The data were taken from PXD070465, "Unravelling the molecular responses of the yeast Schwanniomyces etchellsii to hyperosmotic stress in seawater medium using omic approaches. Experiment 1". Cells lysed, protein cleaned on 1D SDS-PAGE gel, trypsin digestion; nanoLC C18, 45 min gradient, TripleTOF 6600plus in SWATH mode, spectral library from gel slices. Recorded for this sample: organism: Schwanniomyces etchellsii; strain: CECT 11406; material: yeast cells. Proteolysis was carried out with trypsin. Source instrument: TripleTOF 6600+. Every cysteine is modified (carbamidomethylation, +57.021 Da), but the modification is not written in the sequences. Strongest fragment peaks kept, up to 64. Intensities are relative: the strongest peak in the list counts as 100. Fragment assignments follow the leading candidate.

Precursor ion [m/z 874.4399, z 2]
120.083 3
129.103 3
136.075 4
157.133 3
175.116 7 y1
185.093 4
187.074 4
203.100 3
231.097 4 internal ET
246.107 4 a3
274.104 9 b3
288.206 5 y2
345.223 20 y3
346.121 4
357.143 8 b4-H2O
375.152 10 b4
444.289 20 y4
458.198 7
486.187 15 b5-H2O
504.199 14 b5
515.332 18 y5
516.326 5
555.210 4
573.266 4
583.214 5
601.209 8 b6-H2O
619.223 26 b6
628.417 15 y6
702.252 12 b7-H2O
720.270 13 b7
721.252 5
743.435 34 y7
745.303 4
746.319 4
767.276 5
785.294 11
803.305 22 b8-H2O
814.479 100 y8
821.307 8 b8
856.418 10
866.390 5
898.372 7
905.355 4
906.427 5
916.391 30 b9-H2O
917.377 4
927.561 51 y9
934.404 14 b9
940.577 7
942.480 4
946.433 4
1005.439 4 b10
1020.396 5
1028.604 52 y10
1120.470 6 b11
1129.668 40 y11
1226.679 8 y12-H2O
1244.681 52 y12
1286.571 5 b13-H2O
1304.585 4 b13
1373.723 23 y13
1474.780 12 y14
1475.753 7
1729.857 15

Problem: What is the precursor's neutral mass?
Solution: Computed: 1746.865 Da. Method: (m/z − 1.00728) × 2.

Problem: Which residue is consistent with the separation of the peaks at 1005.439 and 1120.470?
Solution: The difference is 115.031, which corresponds to aspartate (D), residue mass 115.027.

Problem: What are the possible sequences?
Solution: SGETEDTTIADIAVGLR
Confidence: 0.99